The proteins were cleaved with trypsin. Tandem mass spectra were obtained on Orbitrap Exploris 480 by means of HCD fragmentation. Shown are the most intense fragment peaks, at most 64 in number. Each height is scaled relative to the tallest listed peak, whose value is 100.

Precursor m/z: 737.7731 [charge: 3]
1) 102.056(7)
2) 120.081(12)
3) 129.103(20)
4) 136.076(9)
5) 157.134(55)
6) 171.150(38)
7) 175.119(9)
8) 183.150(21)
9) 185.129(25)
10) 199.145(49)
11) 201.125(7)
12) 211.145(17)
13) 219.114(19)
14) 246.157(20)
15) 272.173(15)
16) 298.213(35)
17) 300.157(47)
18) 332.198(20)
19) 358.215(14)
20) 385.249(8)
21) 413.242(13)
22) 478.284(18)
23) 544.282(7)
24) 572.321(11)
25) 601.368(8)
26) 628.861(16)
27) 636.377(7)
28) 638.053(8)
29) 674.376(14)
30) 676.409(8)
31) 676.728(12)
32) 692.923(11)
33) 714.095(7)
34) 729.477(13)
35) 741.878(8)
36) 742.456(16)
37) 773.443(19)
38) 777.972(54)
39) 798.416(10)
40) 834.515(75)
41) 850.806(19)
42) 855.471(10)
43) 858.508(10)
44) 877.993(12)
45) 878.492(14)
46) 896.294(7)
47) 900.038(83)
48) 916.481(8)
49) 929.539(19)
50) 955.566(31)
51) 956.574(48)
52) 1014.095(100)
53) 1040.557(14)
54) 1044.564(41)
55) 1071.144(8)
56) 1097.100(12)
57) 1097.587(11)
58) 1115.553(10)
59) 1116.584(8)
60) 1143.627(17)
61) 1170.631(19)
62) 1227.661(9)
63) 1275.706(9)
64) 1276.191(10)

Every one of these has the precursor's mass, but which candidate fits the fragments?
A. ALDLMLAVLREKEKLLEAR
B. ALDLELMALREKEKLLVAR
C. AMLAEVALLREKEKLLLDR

Option A: ALDLMLAVLREKEKLLEAR. Matched b and y ion counts: 16 for A, 8 for B and 1 for C.

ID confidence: 99%
Assignments: 175.119 y1, 246.157 y2, 601.368 y5, 858.508 y7, 636.377 y10^2+, 692.923 y11^2+, 742.456 y12^2+, 777.972 y13^2+, 834.515 y14^2+, 900.038 y15^2+, 956.574 y16^2+, 638.053 y16^3+, 1014.095 y17^2+, 714.095 y18^3+, 185.129 b2, 300.157 b3, 413.242 b4, 544.282 b5, 157.134 a2, 385.249 a4, 358.215 int. LML, 102.056 imm E